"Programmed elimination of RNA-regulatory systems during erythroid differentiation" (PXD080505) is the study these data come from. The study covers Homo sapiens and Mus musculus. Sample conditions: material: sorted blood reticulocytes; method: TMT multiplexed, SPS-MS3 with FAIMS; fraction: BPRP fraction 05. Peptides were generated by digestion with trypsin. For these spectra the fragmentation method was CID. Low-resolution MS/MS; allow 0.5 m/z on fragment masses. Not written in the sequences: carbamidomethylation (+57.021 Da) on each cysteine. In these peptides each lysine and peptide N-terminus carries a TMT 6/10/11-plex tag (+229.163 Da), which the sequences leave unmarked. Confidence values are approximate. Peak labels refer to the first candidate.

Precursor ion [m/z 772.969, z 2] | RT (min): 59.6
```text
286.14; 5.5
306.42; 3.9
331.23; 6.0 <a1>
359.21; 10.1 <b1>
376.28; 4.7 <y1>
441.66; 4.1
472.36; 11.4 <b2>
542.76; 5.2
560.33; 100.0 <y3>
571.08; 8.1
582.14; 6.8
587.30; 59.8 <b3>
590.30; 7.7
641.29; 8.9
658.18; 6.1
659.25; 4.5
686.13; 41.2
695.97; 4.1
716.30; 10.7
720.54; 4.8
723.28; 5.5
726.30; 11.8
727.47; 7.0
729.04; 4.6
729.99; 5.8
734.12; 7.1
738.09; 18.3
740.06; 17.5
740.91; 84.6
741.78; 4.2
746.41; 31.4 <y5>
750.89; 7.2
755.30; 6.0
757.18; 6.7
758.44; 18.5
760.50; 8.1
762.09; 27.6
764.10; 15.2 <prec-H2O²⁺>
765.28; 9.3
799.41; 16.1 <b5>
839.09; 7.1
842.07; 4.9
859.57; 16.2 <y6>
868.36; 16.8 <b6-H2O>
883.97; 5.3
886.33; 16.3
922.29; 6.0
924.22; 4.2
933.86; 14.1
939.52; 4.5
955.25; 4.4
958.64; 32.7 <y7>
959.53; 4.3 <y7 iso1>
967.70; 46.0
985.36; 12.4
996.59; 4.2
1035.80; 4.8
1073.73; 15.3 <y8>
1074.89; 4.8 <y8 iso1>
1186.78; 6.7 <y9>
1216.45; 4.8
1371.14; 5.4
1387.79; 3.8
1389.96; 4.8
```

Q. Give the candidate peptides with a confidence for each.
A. EIDVISVPSK
Assignment confidence: 0.99
Could also be: none

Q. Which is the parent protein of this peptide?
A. Kinesin-like protein KIF2C (Kif2c, Q922S8, Mus musculus), residues 273 to 282.

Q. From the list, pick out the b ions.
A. b1, b2, b3 and b5.

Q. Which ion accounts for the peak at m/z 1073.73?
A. The peak at m/z 1073.73 comes from y8, that is, the last 8 residues (DVISVPSK), charge 1+.